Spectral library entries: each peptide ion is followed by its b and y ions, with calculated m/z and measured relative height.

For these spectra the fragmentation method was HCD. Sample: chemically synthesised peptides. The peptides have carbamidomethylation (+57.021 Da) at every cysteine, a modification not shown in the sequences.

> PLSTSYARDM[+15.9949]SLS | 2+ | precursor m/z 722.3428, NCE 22
m/z 211.144 intensiteit 380 "b2"
m/z 298.176 intensiteit 180 "b3"
m/z 399.224 intensiteit 80 "b4"
m/z 486.256 intensiteit 60 "b5"
m/z 569.763 intensiteit 100 "b10(2+)"
m/z 613.280 intensiteit 400 "b11(2+)"
m/z 669.822 intensiteit 1000 "b12(2+)"
m/z 673.816 intensiteit 40 "y12(2+)"
m/z 795.367 intensiteit 120 "y7"
m/z 958.430 intensiteit 130 "y8"
m/z 991.484 intensiteit 70 "b9"
m/z 1045.462 intensiteit 180 "y9"
m/z 1146.510 intensiteit 140 "y10"
m/z 1233.542 intensiteit 640 "y11"
m/z 1346.626 intensiteit 60 "y12"

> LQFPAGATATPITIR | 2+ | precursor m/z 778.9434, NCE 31
m/z 175.119 intensiteit 60 "y1"
m/z 242.150 intensiteit 730 "b2"
m/z 389.218 intensiteit 110 "b3"
m/z 557.308 intensiteit 20 "b5"
m/z 584.838 intensiteit 310 "y12(2+)"
m/z 599.388 intensiteit 200 "y5"
m/z 658.372 intensiteit 310 "y13(2+)"
m/z 685.367 intensiteit 20 "b7"
m/z 700.435 intensiteit 120 "y6"
m/z 771.472 intensiteit 150 "y7"
m/z 872.520 intensiteit 300 "y8"
m/z 943.557 intensiteit 110 "y9"
m/z 1000.579 intensiteit 320 "y10"
m/z 1071.616 intensiteit 280 "y11"
m/z 1168.668 intensiteit 1000 "y12"
m/z 1315.737 intensiteit 240 "y13"

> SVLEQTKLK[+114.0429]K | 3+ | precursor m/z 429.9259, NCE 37
m/z 147.113 intensiteit 370 "y1"
m/z 187.108 intensiteit 490 "b2"
m/z 389.251 intensiteit 1000 "y2"
m/z 494.793 intensiteit 180 "y7(2+)"
m/z 502.335 intensiteit 610 "y3"
m/z 551.335 intensiteit 280 "y8(2+)"
m/z 630.430 intensiteit 440 "y4"
m/z 731.477 intensiteit 730 "y5"
m/z 859.536 intensiteit 300 "y6"
m/z 988.579 intensiteit 210 "y7"

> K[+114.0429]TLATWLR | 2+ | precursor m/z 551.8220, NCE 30
m/z 175.119 intensiteit 150 "y1"
m/z 288.203 intensiteit 80 "y2"
m/z 344.193 intensiteit 150 "b2"
m/z 457.277 intensiteit 120 "b3"
m/z 474.282 intensiteit 150 "y3"
m/z 528.314 intensiteit 70 "b4"
m/z 575.330 intensiteit 290 "y4"
m/z 629.362 intensiteit 30 "b5"
m/z 646.367 intensiteit 510 "y5"
m/z 759.451 intensiteit 1000 "y6"
m/z 815.441 intensiteit 30 "b6"
m/z 860.499 intensiteit 540 "y7"
m/z 928.525 intensiteit 20 "b7"

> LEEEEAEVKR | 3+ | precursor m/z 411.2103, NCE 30
m/z 175.119 intensiteit 430 "y1"
m/z 201.645 intensiteit 80 "y3(2+)"
m/z 243.134 intensiteit 350 "b2"
m/z 266.166 intensiteit 30 "y4(2+)"
m/z 301.685 intensiteit 240 "y5(2+)"
m/z 303.214 intensiteit 400 "y2"
m/z 366.206 intensiteit 160 "y6(2+)"
m/z 372.177 intensiteit 20 "b3"
m/z 402.282 intensiteit 640 "y3"
m/z 430.727 intensiteit 200 "y7(2+)"
m/z 495.249 intensiteit 360 "y8(2+)"
m/z 501.219 intensiteit 30 "b4"
m/z 531.325 intensiteit 740 "y4"
m/z 559.770 intensiteit 340 "y9(2+)"
m/z 602.362 intensiteit 1000 "y5"
m/z 731.405 intensiteit 760 "y6"
m/z 860.447 intensiteit 470 "y7"

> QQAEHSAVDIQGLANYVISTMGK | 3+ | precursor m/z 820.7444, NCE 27
m/z 147.113 intensiteit 80 "y1"
m/z 204.134 intensiteit 130 "y2"
m/z 257.124 intensiteit 90 "b2"
m/z 335.175 intensiteit 70 "y3"
m/z 436.222 intensiteit 180 "y4"
m/z 483.717 intensiteit 620 "b9(2+)"
m/z 523.254 intensiteit 380 "y5"
m/z 540.259 intensiteit 180 "b10(2+)"
m/z 604.289 intensiteit 140 "b11(2+)"
m/z 632.799 intensiteit 720 "b12(2+)"
m/z 636.339 intensiteit 400 "y6"
m/z 689.341 intensiteit 280 "b13(2+)"
m/z 691.361 intensiteit 110 "y13(2+)"
m/z 724.860 intensiteit 120 "b14(2+)"
m/z 735.407 intensiteit 400 "y7"
m/z 851.401 intensiteit 170 "b8"
m/z 863.413 intensiteit 190 "b16(2+)"
m/z 898.470 intensiteit 290 "y8"
m/z 912.947 intensiteit 170 "b17(2+)"
m/z 966.428 intensiteit 310 "b9"
m/z 1002.515 intensiteit 60 "y19(2+)"
m/z 1012.513 intensiteit 700 "y9"
m/z 1079.512 intensiteit 300 "b10"
m/z 1083.550 intensiteit 1000 "y10"
m/z 1196.634 intensiteit 220 "y11"
m/z 1207.570 intensiteit 170 "b11"
m/z 1253.656 intensiteit 730 "y12"
m/z 1264.592 intensiteit 140 "b12"
m/z 1381.714 intensiteit 180 "y13"

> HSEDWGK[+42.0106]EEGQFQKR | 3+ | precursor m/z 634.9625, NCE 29
m/z 175.119 intensiteit 240 "y1"
m/z 216.140 intensiteit 20 "y3(2+)"
m/z 225.098 intensiteit 270 "b2"
m/z 303.214 intensiteit 120 "y2"
m/z 382.214 intensiteit 240 "y6(2+)"
m/z 431.272 intensiteit 110 "y3"
m/z 441.691 intensiteit 150 "b7(2+)"
m/z 446.735 intensiteit 200 "y7(2+)"
m/z 469.168 intensiteit 190 "b4"
m/z 506.212 intensiteit 30 "b8(2+)"
m/z 511.257 intensiteit 100 "y8(2+)"
m/z 578.341 intensiteit 360 "y4"
m/z 596.309 intensiteit 110 "y9(2+)"
m/z 624.820 intensiteit 150 "y10(2+)"
m/z 655.247 intensiteit 150 "b5"
m/z 706.399 intensiteit 140 "y5"
m/z 712.269 intensiteit 200 "b6"
m/z 717.860 intensiteit 400 "y11(2+)"
m/z 763.421 intensiteit 620 "y6"
m/z 775.373 intensiteit 190 "y12(2+)"
m/z 839.895 intensiteit 260 "y13(2+)"
m/z 882.374 intensiteit 330 "b7"
m/z 883.411 intensiteit 1000 "y14(2+)"
m/z 892.464 intensiteit 550 "y7"
m/z 1011.417 intensiteit 250 "b8"
m/z 1021.506 intensiteit 550 "y8"
m/z 1140.459 intensiteit 50 "b9"
m/z 1191.612 intensiteit 30 "y9"
m/z 1248.633 intensiteit 80 "y10"